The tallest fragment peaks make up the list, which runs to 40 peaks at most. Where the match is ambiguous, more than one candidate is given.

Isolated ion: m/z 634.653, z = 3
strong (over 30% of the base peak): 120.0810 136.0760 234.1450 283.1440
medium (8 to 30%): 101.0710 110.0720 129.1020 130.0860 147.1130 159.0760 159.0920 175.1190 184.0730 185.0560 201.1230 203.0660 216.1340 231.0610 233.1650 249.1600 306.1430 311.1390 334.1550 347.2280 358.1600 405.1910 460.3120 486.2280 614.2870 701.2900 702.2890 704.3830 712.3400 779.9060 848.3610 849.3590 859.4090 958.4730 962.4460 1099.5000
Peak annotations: y1 +K 147.1130; y2 +S 234.1450; y3 +L 347.2280; y4 +I 460.3120; y6 +ED 704.3830; y13++ 779.9060; b2 +DD 231.0610; y1-H2O 129.1020; y1-NH3 130.0860; y2-H2O 216.1340; a2 203.0660; internal LED 358.1600; internal DRVD 486.2280; imm Q 101.0710
First choice: DDLQDRVDQLEDILSK 90%
Formula: C79H132N22O32
Matched intensity: 31%
Bonds covered: 7 of 15
Source protein: Glucosidase 2 subunit beta (NCU05606, Q7S6V9)
Neutral mass: 1900.937 Da

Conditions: The sample originates from Neurospora crassa. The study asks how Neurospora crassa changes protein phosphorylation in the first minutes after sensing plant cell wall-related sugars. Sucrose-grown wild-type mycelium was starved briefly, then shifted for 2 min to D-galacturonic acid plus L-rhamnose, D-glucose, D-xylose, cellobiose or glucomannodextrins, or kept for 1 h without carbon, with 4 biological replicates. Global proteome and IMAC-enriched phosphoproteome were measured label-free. Recorded for this sample: strain: FGSC 2489; genotype: wild type; medium: Vogel's salts, pre-grown on 2% sucrose; treatment: glucomannodextrins; dose: 2 mM; time: 2 minute. Proteins were digested with trypsin. Instrument = Q Exactive.